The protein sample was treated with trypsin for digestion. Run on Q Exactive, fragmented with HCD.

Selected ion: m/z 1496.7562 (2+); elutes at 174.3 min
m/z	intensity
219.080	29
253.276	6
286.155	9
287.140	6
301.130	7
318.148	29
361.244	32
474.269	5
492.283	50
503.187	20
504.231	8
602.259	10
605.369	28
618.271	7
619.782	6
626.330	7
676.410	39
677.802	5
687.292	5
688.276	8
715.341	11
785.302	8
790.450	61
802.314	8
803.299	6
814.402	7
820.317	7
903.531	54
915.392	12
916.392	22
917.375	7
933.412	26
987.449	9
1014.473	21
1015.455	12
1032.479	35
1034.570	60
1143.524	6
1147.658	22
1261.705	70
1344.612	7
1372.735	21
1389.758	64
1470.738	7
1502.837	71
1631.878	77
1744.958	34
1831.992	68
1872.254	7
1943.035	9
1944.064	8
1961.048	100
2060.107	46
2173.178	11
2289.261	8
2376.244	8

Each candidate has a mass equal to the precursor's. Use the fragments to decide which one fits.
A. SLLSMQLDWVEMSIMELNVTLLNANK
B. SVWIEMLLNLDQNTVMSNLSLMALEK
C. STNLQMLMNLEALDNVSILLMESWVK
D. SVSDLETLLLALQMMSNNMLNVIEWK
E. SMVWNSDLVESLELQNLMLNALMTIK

E fits best. Matches among the b and y ions: 0 for A, 0 for B, 0 for C, 0 for D and 24 for E.

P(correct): 0.99
Identified fragments:
- 361.244: y_3
- 492.283: y_4
- 605.369: y_5
- 676.410: y_6
- 790.450: y_7
- 903.531: y_8
- 1034.570: y_9
- 1147.658: y_10
- 1261.705: y_11
- 1389.758: y_12
- 1502.837: y_13
- 1631.878: y_14
- 1744.958: y_15
- 1831.992: y_16
- 1961.048: y_17
- 2060.107: y_18
- 2173.178: y_19
- 219.080: b_2
- 318.148: b_3
- 504.231: b_4
- 618.271: b_5
- 820.317: b_7
- 933.412: b_8
- 1032.479: b_9
- 474.269: y_4-18
- 1372.735: y_12-17
- 1943.035: y_17-18
- 687.292: b_6-18
- 688.276: b_6-17
- 802.314: b_7-18
- 803.299: b_7-17
- 915.392: b_8-18
- 916.392: b_8-17
- 1014.473: b_9-18
- 1015.455: b_9-17
- 1143.524: b_10-18
- 1344.612: b_12-17
- 286.155: internal VW
- 301.130: internal WN
- 503.187: internal WNSD